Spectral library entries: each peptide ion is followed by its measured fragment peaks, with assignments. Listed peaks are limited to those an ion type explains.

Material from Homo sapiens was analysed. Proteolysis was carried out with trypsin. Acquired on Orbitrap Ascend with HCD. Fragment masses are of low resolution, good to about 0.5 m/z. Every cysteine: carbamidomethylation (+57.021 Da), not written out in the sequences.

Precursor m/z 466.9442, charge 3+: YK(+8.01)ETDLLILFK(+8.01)
137.2 = 0.52 <y1-H2O>
155.1 = 0.39 <y1>
284.2 = 0.36 <y2-H2O>
300.1 = 0.23 <b2>
302.2 = 0.94 <y2>
401.2 = 0.34 <a3>
415.2 = 0.85 <y3>
429.2 = 0.76 <b3>
476.8 = 0.99 <y8-H2O^2+>
528.3 = 1.00 <y4>
529.2 = 0.12 <y4 isotope>
530.3 = 0.18 <b4>
627.3 = 0.34 <b5-H2O>
641.5 = 0.44 <y5>
645.3 = 0.81 <b5>
758.4 = 0.52 <b6>
759.4 = 0.10 <b6 isotope>
871.5 = 0.19 <b7>
How sure: very high

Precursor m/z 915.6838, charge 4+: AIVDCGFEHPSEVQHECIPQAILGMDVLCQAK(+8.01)
157.1 = 0.32 <a2>
226.1 = 0.14 <y2>
284.1 = 0.07 <b3>
514.2 = 0.35 <y4>
571.8 = 0.12 <y10^2+>
627.4 = 0.26 <y5>
628.4 = 0.09 <y5 isotope>
726.5 = 0.15 <y6>
802.7 = 0.12 <b21^3+>
832.9 = 0.07 <y15^2+>
841.4 = 0.38 <y7>
842.5 = 0.10 <y7 isotope>
918.5 = 0.08 <b16^2+>
972.5 = 0.29 <y8>
998.5 = 0.49 <b17^2+>
1012.0 = 0.09 <b27^3+>
1029.6 = 0.93 <y9>
1030.6 = 0.10 <y9 isotope>
1055.1 = 0.77 <b18^2+>
1103.7 = 0.08 <b19^2+>
1142.6 = 0.34 <y10>
1167.6 = 0.46 <b20^2+>
1169.3 = 0.17 <b31^3+>
1203.2 = 1.00 <b21^2+>
1259.7 = 0.36 <b22^2+>
1342.7 = 0.06 <b12>
1344.9 = 0.12 <b24^2+>
1467.7 = 0.07 <b26^2+>
How sure: very high